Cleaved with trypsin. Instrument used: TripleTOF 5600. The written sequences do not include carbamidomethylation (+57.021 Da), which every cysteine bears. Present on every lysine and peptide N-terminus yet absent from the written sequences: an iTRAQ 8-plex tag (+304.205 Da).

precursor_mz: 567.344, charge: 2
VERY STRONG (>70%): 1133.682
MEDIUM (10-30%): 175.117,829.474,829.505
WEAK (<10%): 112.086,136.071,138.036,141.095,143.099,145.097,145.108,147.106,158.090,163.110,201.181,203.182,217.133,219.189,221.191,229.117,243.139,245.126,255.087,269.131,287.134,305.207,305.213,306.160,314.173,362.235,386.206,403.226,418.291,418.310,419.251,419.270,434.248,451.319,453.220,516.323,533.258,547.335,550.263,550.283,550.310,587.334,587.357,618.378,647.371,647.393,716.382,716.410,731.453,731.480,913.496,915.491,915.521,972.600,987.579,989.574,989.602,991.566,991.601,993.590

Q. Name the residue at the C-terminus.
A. R, arginine.

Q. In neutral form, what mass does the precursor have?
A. With 1.00728 as the proton mass, (m/z − 1.00728) × 2 = 1132.673 Da.

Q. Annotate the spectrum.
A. 175.12 = y1+, 403.23 = y3+, 587.36 = y5+, 716.38 = y6+, 418.29 = b1+, 547.34 = b2+, 618.38 = b3+, 731.45 = b4+, 158.09 = y1-NH3+, 287.13 = y2-NH3+, 386.21 = y3-NH3+, 112.09 = imm. R-NH3

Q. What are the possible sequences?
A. LEAIVER
Confidence: 98%